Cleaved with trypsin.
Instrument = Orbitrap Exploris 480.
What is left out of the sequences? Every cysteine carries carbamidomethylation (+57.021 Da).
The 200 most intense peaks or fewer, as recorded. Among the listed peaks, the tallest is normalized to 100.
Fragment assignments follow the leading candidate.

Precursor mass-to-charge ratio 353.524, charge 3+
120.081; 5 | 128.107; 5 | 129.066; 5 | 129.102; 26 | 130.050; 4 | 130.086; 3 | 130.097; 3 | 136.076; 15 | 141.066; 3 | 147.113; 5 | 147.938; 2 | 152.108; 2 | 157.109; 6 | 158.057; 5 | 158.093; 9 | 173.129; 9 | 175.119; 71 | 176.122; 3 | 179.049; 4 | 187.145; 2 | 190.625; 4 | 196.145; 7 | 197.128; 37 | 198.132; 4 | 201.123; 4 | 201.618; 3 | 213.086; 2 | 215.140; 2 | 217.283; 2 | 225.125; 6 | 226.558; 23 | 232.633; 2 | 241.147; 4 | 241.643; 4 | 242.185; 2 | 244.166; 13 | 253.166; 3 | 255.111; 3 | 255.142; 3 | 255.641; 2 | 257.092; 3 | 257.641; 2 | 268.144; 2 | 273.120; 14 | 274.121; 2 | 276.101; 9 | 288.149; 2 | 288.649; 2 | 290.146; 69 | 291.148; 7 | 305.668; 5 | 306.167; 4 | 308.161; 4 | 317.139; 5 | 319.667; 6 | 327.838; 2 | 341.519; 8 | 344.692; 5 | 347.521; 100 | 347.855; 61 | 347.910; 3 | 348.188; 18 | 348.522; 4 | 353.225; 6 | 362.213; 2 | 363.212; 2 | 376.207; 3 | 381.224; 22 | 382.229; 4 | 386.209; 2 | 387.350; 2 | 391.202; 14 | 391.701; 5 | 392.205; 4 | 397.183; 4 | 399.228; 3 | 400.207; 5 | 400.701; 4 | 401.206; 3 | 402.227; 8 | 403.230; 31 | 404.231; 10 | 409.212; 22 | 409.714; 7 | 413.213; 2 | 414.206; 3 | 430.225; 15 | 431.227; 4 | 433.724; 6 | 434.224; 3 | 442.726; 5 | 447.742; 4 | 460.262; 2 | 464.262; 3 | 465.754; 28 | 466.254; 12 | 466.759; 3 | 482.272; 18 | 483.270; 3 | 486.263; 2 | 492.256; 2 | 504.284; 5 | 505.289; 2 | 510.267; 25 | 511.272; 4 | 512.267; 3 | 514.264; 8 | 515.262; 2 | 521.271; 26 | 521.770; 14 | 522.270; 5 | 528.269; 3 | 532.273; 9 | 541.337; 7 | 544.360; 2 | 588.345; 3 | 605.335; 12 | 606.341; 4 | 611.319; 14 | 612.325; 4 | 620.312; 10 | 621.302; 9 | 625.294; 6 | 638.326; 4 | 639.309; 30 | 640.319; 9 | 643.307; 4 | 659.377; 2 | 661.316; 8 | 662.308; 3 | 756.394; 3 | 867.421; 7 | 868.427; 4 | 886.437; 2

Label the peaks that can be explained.
y1 +R = 175.12, y2 +D = 290.15, y3 +I = 403.23, y4 +E = 532.27, y5 +E = 661.32, y6^2+ +R = 409.21, y7^2+ +L = 465.75, b7^2+ = 442.73, y1-H2O = 157.11, y1-NH3 = 158.09, y2-NH3 = 273.12, y4-H2O = 514.26, y5-H2O = 643.31, y6-H2O^2+ = 400.21, y6-NH3^2+ = 400.70, b2-NH3 = 225.13, b3-NH3 = 381.22, b3-H2O^2+ = 190.63, b4-NH3 = 510.27, b4-H2O^2+ = 255.14, b5-H2O = 638.33, b5-NH3 = 639.31, b5-H2O^2+ = 319.67, b6-H2O^2+ = 376.21, b7-NH3 = 867.42, b7-H2O^2+ = 433.72, precursor-H2O^3+ = 347.52, y1 iso1 = 176.12, b4-H2O^2+ iso1 = 255.64, y2-NH3 iso1 = 274.12, y2 iso1 = 291.15, precursor-H2O^3+ iso1 = 347.86, precursor-H2O^3+ iso2 = 348.19, precursor-H2O^3+ iso3 = 348.52, b3-NH3 iso1 = 382.23, y6-NH3^2+ iso1 = 401.21, y3 iso1 = 404.23, y6^2+ iso1 = 409.71, b7-H2O^2+ iso1 = 434.22, y7^2+ iso1 = 466.25, y7^2+ iso2 = 466.76, b4-NH3 iso1 = 511.27, b7-NH3 iso1 = 868.43

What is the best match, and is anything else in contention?
QLREEIDR
Reliability: 0.99

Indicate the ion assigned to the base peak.
Peak m/z 347.521 -> precursor-H2O^3+: the whole peptide after loss of water.

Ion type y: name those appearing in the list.
y1, y2, y3, y4, y5, y6 and y7.

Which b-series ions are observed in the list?
b7.